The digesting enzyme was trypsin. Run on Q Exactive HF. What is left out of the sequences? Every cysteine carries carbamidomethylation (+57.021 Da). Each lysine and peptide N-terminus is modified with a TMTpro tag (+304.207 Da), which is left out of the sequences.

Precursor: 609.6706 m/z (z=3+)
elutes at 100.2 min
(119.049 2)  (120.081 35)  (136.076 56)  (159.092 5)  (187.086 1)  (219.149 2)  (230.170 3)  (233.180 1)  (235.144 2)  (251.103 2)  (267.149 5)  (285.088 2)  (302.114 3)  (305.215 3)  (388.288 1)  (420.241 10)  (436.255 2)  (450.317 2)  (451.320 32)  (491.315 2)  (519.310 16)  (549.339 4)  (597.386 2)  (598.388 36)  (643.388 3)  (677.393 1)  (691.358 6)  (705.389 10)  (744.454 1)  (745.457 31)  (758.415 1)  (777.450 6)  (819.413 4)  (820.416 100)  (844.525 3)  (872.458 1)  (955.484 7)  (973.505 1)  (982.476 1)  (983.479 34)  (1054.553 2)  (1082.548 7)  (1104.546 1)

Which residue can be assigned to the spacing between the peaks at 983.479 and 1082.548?
The step is 99.069; valine (V) has residue mass 99.068 and matches it.

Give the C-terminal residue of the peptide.
Lysine, symbol K.

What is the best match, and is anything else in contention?
* DVWDYVFFK, 99%

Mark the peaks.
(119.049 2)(none)  (120.081 35)(imm. F)  (136.076 56)(imm. Y)  (159.092 5)(imm. W)  (187.086 1)(none)  (219.149 2)(none)  (230.170 3)(none)  (233.180 1)(none)  (235.144 2)(none)  (251.103 2)(none)  (267.149 5)(none)  (285.088 2)(none)  (302.114 3)(WD internal)  (305.215 3)(intact tag)  (388.288 1)(none)  (420.241 10)(b(1))  (436.255 2)(none)  (450.317 2)(none)  (451.320 32)(y(1))  (491.315 2)(a(2))  (519.310 16)(b(2))  (549.339 4)(none)  (597.386 2)(none)  (598.388 36)(y(2))  (643.388 3)(none)  (677.393 1)(a(3))  (691.358 6)(none)  (705.389 10)(b(3))  (744.454 1)(none)  (745.457 31)(y(3))  (758.415 1)(none)  (777.450 6)(none)  (819.413 4)(none)  (820.416 100)(b(4))  (844.525 3)(y(4))  (872.458 1)(none)  (955.484 7)(a(5))  (973.505 1)(none)  (982.476 1)(none)  (983.479 34)(b(5))  (1054.553 2)(a(6))  (1082.548 7)(b(6))  (1104.546 1)(none)

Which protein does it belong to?
Leucine--tRNA ligase, cytoplasmic (Lars1, Q5PPJ6), residues 635 to 643.